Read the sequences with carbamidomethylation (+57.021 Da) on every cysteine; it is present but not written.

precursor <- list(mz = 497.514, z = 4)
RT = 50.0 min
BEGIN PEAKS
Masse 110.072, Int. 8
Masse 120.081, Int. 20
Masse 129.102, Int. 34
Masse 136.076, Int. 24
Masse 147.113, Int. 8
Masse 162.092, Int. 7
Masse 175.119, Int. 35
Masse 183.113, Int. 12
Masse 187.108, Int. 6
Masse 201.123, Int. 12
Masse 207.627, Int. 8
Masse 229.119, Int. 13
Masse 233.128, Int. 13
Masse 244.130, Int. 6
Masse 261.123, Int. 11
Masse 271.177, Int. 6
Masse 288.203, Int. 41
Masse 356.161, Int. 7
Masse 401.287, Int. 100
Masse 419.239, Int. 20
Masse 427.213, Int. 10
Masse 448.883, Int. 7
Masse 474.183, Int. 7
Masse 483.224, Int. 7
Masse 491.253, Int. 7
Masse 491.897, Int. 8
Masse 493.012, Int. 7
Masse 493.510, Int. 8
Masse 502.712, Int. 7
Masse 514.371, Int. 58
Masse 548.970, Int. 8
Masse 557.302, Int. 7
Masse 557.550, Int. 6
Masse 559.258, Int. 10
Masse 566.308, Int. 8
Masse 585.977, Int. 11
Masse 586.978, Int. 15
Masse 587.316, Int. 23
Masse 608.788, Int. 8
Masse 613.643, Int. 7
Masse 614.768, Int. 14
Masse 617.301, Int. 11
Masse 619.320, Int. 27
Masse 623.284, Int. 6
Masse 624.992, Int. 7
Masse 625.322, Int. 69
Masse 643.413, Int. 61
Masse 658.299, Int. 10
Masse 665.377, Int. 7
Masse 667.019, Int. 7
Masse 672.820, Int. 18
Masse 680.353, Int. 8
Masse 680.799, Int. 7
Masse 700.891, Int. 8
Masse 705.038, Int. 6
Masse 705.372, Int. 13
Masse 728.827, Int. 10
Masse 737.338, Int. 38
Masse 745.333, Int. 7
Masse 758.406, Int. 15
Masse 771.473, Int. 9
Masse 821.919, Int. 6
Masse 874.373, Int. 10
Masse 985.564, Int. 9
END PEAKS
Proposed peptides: {"IDDKDASQ[Deamidated]KDVQELLLR": 0.98}
Mods: deamidation on Q8
Explained intensity: 63%
Bond coverage: 15 of 16
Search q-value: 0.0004
Species: Caenorhabditis elegans
Neutral mass: 1986.027 Da
Residues whose order the peaks leave open: D3-K4
Fragment annotation:
- y1, 175.119
- a2, 201.123
- b2, 229.119
- internal DK, 244.130
- y2-NH3, 271.177
- y2, 288.203
- y3, 401.287
- b12 3+, 448.883
- internal DDKD, 474.183
- b13 3+, 491.897
- p-H2O 4+, 493.012
- y4, 514.371
- b10 2+, 559.258
- y15 3+, 586.978
- y15 3+ 13C, 587.316
- b11 2+, 608.788
- y16 3+, 625.322
- y5, 643.413
- b6, 658.299
- y11 2+, 665.377
- b12 2+, 672.820
- y12 2+, 700.891
- b13-NH3 2+, 728.827
- b13 2+, 737.338
- b7, 745.333
- y13 2+, 758.406
- y6, 771.473
- b8, 874.373
- y8, 985.564

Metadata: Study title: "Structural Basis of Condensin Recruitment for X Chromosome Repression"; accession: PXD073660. organism=Caenorhabditis elegans. The study asks how the C. elegans dosage compensation condensin IDC is recruited to the X chromosomes and identifies SDC-3 as an adaptor binding the DPY-27 elbow. Purified recombinant condensin IDC subcomplexes and SDC-3 fragments were cross-linked with BS3 and analysed by cross-linking mass spectrometry to support cryo-EM structural modelling. The peptides come from proteins digested with trypsin. Spectra from Orbitrap Ascend.